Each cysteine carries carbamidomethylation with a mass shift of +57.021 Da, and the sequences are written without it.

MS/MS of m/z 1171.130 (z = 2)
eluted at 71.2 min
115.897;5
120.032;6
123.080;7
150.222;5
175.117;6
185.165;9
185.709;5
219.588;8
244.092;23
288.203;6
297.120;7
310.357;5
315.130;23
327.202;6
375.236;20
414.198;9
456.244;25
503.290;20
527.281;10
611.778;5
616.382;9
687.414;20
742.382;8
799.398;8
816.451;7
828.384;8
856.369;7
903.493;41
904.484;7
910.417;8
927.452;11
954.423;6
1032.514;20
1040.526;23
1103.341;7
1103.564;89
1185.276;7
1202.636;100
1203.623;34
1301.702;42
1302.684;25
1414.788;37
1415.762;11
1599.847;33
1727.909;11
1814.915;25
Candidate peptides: {"VINEASQGQLVVAESEALQSLR": "99%"}
Elemental formula: C99H169N29O36
Backbone bonds with an ion: 19 of 21
Taxon: Homo sapiens
Neutral mass: 2340.245 Da
Stretches of unproven order: V1-N3
Labelled peaks: 175.12 is y1, 185.17 is a2, 244.09 is internal NE, 288.20 is y2, 297.12 is internal NEA-H2O, 315.13 is internal NEA, 327.20 is b3, 375.24 is y3, 456.24 is b4, 503.29 is y4, 527.28 is b5, 616.38 is y5, 687.41 is y6, 742.38 is b7, 799.40 is b8, 816.45 is y7, 903.49 is y8, 910.42 is b9-NH3, 927.45 is b9, 1032.51 is y9, 1040.53 is b10, 1103.56 is y10, 1202.64 is y11, 1301.70 is y12, 1414.79 is y13, 1599.85 is y15, 1727.91 is y16

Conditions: Taxonomy: Homo sapiens. Fragmentation method: HCD.